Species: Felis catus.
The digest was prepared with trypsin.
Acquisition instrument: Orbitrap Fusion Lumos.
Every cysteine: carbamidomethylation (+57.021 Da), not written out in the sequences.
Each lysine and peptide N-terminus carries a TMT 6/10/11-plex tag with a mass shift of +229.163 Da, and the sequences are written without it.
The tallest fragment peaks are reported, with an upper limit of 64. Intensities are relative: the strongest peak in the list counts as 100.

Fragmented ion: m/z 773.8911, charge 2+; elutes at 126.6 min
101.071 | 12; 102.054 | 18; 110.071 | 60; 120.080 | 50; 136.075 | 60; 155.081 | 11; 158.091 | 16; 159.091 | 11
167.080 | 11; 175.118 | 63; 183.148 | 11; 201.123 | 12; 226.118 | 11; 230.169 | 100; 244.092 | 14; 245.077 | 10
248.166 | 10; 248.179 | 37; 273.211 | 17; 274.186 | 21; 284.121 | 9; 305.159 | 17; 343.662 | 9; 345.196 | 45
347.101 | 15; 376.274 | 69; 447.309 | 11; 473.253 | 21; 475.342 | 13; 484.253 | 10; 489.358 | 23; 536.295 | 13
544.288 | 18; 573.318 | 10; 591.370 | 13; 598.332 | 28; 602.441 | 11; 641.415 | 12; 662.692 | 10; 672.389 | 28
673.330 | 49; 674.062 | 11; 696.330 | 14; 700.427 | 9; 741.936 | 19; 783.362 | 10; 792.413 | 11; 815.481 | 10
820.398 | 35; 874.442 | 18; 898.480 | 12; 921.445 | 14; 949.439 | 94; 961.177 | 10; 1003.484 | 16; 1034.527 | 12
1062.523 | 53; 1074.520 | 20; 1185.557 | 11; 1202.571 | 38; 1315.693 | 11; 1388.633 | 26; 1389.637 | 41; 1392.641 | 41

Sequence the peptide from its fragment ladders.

Precursor neutral mass is 1545.768 Da (m/z 773.8911, charge state 2+).

The y ions, taken from the C-terminus, build up from water plus a proton (19.018):
y1 175.118: +156.100 = R
y(n) 598.332: +423.214 = a gap that this step does not resolve
y(n) 874.442: +276.110 = a gap, perhaps E + F
y(n) 1003.484: +129.042 = E
y(n) 1074.520: +71.036 = A
y(n) 1202.571: +128.051 = Q
From the last y ion to the whole peptide (MH+): 344.20 = D with the terminal +229.16

b ladder as read from the N-terminus, with a proton (1.007) as the base:
b1 345.196: +344.189 = D with the terminal +229.16
b2 473.253: +128.057 = Q
b3 544.288: +71.035 = A
b4 673.330: +129.042 = E
b5 820.398: +147.068 = F
b6 949.439: +129.041 = E
b7 1062.523: +113.084 = L/I
What is left from the last b ion to MH+ less water: 466.24 = a gap that this step does not resolve

Across the two ladders, b 1062.523 to the complement of y 175.118: 310.14 = a gap, perhaps F + Y

These singly charged ions give only part of the sequence: DQAEFEL[310.14]R. Leu and Ile weigh the same, so both are written L.

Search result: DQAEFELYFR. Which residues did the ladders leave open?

Gap 310.14 -> YF (310.132)
Peptide mass: 1545.767 Da (calculated).

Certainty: very strong, 99%
Peak identities:
- 101.07: imm. Q
- 102.05: imm. E
- 120.08: imm. F
- 136.08: imm. Y
- 158.09: y1-NH3
- 175.12: y1
- 230.17: tag ion
- 305.16: y2-NH3
- 345.20: b1
- 473.25: b2
- 544.29: b3
- 598.33: y4
- 673.33: b4
- 820.40: b5
- 874.44: y6
- 921.45: a6
- 949.44: b6
- 1003.48: y7
- 1034.53: a7
- 1062.52: b7
- 1074.52: y8
- 1185.56: y9-NH3
- 1202.57: y9